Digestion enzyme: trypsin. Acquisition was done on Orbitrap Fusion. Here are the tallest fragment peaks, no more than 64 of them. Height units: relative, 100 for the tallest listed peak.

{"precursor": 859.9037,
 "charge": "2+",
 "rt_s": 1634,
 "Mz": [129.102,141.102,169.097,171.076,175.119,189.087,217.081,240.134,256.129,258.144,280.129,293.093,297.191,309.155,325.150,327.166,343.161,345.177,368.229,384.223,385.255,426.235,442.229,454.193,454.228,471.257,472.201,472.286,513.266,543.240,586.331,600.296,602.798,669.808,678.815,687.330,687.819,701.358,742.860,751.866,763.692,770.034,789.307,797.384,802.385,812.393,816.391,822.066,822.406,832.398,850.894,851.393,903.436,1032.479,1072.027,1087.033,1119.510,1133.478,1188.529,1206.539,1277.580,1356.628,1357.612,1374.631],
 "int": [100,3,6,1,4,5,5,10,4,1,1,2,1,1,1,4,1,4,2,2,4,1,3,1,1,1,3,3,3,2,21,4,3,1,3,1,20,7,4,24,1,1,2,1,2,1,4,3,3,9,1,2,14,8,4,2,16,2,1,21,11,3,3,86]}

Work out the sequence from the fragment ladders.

The precursor, m/z 859.9037 with charge state 2+, has neutral mass 1717.793 Da.

Series: y; read from: C-terminus; start: water plus a proton (19.018):
y1 175.119: +156.101 = R
y3 385.255: +210.136 = possibly L/I + P (order not shown)
y4 472.286: +87.031 = S
y5 586.331: +114.045 = N
y6 701.358: +115.027 = D
y7 832.398: +131.040 = M
y8 903.436: +71.038 = A
y9 1032.479: +129.043 = E
y10 1119.510: +87.031 = S
y11 1206.539: +87.029 = S
y12 1277.580: +71.041 = A
y13 1374.631: +97.051 = P
Last y ion to MH+: 344.17 = a gap (residues unknown)

For the b series, read from the N-terminus and start from a proton (1.007):
b2 217.081: +216.074 = possibly D + T, or E + S (order not shown)
b3 345.177: +128.096 = K
b4 442.229: +97.052 = P
b5 513.266: +71.037 = A
b6 600.296: +87.030 = S
b7 687.330: +87.034 = S
b? 1133.478: +446.148 = a gap (residues unknown)

Combined: <gap 216.074>KPASSEAMDNS<gap 210.136>R. These steps give only the mass of each gap.

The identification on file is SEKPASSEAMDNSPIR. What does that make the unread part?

216.074 = SE (calculated 216.075)
210.136 = PI (calculated 210.137)
Its calculated mass is 1717.794 Da, and the precursor gives 1717.793.

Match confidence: firm
Explained peaks: int(PA-28) at 141.102, int(PA) at 169.097, y1 at 175.119, a2 at 189.087, b2 at 217.081, int(EK-18) at 240.134, int(PAS) at 256.129, int(EK) at 258.144, int(KPA) at 297.191, b3-18 at 327.166, int(PASS) at 343.161, b3 at 345.177, y3-17 at 368.229, int(KPAS) at 384.223, y3 at 385.255, int(EKPA) at 426.235, b4 at 442.229, int(PASSE) at 472.201, y4 at 472.286, b5 at 513.266, int(PASSEA) at 543.240, y5 at 586.331, b6 at 600.296, y13-18^2 at 678.815, b7 at 687.330, y13^2 at 687.819, y6 at 701.358, y14-18^2 at 742.860, y14^2 at 751.866, y15^2 at 816.391, y7 at 832.398, parent-18^2 at 850.894, parent-17^2 at 851.393, y8 at 903.436, y9 at 1032.479, y10 at 1119.510, b11 at 1133.478, y11-18 at 1188.529, y11 at 1206.539, y12 at 1277.580, y13-18 at 1356.628, y13-17 at 1357.612, y13 at 1374.631